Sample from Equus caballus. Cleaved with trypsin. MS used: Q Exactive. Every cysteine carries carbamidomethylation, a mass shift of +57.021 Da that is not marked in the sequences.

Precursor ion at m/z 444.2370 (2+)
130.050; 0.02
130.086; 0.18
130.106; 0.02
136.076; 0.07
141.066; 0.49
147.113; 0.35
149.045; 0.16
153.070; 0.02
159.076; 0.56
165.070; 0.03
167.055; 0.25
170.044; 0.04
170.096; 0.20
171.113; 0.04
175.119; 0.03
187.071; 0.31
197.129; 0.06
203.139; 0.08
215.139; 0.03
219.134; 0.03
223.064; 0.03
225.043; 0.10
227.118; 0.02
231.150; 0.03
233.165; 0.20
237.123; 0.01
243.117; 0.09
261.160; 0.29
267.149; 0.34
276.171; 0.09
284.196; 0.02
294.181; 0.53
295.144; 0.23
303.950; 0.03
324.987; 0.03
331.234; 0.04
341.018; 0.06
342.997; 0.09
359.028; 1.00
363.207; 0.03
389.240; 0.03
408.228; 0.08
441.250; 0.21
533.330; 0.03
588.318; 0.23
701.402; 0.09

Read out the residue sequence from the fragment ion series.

At charge 2+, a precursor m/z of 444.2370 gives a neutral mass of 886.459 Da.

Start at 19.018 (water plus a proton) and follow the y series from the C-terminus:
y1 147.113: +128.095 = K
y2 294.181: +147.068 = F
y3 441.250: +147.069 = F
y4 588.318: +147.068 = F
y5 701.402: +113.084 = L/I
Remaining mass between the last y ion and MH+: 186.06 = tentatively W, or A + D, or E + G, order unknown

Reading, N- to C-terminus: [gap 186.06]LFFFK (unresolved stretches are given as masses). Each L may be isoleucine.

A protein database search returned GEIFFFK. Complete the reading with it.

186.06: GE, 186.064 by calculation
Its calculated mass is 886.459 Da, and the precursor gives 886.459.

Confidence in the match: confident, 99%
Ions assigned: 130.086 = y1-NH3, 147.113 = y1, 159.076 = a2, 187.071 = b2, 276.171 = y2-H2O, 294.181 = y2, 408.228 = IFF internal, 441.250 = y3, 588.318 = y4, 701.402 = y5